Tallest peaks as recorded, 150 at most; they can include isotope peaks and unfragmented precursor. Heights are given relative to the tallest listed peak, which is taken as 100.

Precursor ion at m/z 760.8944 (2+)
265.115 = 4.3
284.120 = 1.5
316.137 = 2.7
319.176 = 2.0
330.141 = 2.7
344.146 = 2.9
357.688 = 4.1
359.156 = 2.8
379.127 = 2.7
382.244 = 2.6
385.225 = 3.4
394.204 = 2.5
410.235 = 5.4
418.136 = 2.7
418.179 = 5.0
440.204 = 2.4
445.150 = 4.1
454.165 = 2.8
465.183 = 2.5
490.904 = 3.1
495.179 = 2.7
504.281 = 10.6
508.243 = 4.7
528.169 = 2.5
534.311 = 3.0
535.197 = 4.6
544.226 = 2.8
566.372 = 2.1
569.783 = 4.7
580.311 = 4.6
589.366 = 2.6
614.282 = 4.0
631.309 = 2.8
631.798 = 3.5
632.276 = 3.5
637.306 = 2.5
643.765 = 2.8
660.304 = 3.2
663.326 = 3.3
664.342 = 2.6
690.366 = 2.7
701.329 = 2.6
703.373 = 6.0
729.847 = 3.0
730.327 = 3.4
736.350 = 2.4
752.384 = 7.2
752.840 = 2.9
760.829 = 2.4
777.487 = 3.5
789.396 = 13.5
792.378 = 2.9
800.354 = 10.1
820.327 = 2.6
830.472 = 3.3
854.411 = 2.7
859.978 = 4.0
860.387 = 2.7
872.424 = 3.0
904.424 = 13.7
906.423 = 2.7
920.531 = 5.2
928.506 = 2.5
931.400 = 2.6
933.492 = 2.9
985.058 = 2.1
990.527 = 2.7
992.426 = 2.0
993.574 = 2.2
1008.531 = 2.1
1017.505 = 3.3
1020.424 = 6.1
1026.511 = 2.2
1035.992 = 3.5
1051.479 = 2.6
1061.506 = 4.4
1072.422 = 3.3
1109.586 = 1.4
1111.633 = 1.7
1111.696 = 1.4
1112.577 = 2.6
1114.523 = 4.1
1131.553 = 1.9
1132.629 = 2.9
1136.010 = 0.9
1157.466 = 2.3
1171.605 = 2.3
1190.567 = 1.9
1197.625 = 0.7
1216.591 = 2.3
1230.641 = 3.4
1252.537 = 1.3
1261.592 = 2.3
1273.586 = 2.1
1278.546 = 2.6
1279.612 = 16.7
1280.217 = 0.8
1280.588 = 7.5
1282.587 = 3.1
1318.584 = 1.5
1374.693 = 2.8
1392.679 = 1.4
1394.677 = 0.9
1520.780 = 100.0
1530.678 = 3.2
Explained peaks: 344.15 [int DID] | 357.69 [b6-H2O++] | 504.28 [b4] | 631.31 [b11++] | 631.80 [y11-NH3++] | 752.38 [precursor-NH3++] | 789.40 [y7] | 904.42 [y8] | 1017.51 [y9] | 1061.51 [b9] | 1114.52 [y10-H2O] | 1190.57 [b10] | 1261.59 [b11] | 1279.61 [y11] | 1374.69 [b12] | 1392.68 [y12] | 1520.78 [precursor]
ID: KIFDIDEAEEAIK [very strong]
Chemical formula: C68H109N15O24; Precursor error: -1.8 ppm; Share of listed intensity explained: 43%; Bond coverage: 9 of 12; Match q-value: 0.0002; Species: Mus musculus; Measured neutral mass: 1519.774 Da

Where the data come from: The sample under study is from Mus musculus. Proteins were subjected to digestion with trypsin. Spectra from timsTOF Pro. The peak lists were processed by MaxQuant, which moves fragments of known charge to their 1+ m/z.